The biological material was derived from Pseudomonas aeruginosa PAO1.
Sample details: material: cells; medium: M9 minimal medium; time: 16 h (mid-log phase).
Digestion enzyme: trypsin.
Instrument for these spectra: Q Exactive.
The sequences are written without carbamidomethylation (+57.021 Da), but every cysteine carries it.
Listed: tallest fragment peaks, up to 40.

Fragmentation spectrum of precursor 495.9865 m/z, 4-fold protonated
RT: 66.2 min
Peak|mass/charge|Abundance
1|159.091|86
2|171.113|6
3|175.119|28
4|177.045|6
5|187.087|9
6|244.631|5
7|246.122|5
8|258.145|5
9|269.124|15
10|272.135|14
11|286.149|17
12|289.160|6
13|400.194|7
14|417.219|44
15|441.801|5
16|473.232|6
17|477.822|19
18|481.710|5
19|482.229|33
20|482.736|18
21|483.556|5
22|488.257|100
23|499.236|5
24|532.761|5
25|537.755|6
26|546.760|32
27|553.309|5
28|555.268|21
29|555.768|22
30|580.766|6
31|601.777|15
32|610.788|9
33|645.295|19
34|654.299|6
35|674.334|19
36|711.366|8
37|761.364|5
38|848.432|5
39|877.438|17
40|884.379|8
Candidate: ERPVATGHDEQSWAQNR, confident
Molecular formula: C82H125N29O29
Calculated monoisotopic mass: 1979.9198 Da
Mass error: -1.5 ppm
Matched intensity: 76%
Bond coverage: 12 of 16
Protein's organism: Pseudomonas aeruginosa
Precursor neutral mass: 1979.917 Da
Fragment annotation:
m/z 159.09: imm W
m/z 171.11: int. VA
m/z 175.12: y(1)
m/z 244.63: y(4)++
m/z 269.12: b(2)-NH3
m/z 272.14: y(2)-NH3
m/z 286.15: b(2)
m/z 289.16: y(2)
m/z 400.19: y(3)-NH3
m/z 417.22: y(3)
m/z 473.23: b(9)-H2O++
m/z 482.23: b(9)++
m/z 488.26: y(4)
m/z 537.76: b(10)-H2O++
m/z 546.76: b(10)++
m/z 553.31: b(5)
m/z 601.78: b(11)-H2O++
m/z 610.79: b(11)++
m/z 645.30: b(12)-H2O++
m/z 654.30: b(12)++
m/z 674.33: y(5)
m/z 711.37: b(7)
m/z 761.36: y(6)
m/z 848.43: b(8)